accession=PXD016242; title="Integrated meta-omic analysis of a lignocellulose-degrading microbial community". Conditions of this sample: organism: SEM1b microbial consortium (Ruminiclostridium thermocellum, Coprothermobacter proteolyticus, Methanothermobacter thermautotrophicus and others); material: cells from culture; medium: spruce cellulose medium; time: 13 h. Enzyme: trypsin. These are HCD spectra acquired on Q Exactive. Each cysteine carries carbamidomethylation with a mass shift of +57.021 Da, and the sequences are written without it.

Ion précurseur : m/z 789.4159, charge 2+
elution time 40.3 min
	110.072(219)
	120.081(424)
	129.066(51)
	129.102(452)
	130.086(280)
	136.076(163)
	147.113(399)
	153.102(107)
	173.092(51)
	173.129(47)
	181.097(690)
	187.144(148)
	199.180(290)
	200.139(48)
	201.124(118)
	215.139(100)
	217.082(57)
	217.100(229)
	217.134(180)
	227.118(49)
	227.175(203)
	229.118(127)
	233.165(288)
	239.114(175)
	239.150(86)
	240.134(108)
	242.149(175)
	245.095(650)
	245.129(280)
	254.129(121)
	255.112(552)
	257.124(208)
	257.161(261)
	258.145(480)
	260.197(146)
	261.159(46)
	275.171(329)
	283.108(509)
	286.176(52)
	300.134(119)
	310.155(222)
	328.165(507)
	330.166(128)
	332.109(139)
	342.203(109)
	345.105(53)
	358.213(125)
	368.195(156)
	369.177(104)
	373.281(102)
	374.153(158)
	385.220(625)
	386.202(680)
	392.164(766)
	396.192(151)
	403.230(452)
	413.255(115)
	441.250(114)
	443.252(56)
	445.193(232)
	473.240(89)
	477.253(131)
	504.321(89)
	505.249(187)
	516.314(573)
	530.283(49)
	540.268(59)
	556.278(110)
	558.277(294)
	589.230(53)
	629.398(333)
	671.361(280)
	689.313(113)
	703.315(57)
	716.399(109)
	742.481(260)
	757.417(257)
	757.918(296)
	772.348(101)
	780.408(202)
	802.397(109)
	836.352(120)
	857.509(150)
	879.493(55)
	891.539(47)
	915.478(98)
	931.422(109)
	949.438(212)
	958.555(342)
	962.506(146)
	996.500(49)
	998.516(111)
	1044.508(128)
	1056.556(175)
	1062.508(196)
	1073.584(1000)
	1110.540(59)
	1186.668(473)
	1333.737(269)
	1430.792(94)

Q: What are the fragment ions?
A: y1 147.113; y2 275.171; y3 403.230; y4 516.314; y5 629.398; y6 742.481; y7 857.509; y8 958.555; y9 1073.584; y10 1186.668; y11 1333.737; y12 1430.792; b2 245.095; b3 392.164; b4 505.249; b7 836.352; b8 949.438; b9 1062.508; y1-H2O 129.102; y1-NH3 130.086; y2-H2O 257.161; y2-NH3 258.145; y3-H2O 385.220; y3-NH3 386.202; y9-NH3 1056.556; b2-CH4SO 181.097; b3-CH4SO 328.165; b3-H2O 374.153; b4-CH4SO 441.250; b5-CH4SO 556.278; b6-H2O 703.315; b7-CH4SO 772.348; b8-H2O 931.422; b9-CH4SO 998.516; b9-H2O 1044.508; a2 217.100; a4 477.253; precursor-CH4SO++ 757.417; precursor-H2O++ 780.408; int LL-CO 199.180; int ID-CO 201.124; int DT 217.082; int PF-CO 217.134; int LL 227.175; int ID 229.118; int FI-CO 233.165; int IQ 242.149; int PF 245.129; int QQ 257.124; int FI 261.159; int IDT 330.166; int DTD 332.109; int DLL 342.203; int PFI 358.213; int TDLL 443.252; int IDTD 445.193; int PFID 473.240; int PFIDTD 689.313; imm(F) 120.081; precursor-CH4SO++ isotope 757.918

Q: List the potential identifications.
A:
#1 M[Oxidation]PFIDTDLLIQQK | 0.99

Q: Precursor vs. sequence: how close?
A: Error in ppm: +0.1 (calculated m/z 789.4158).

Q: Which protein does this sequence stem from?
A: Shikimate kinase (aroK, A3DI60, Acetivibrio thermocellus), residues 29 to 41.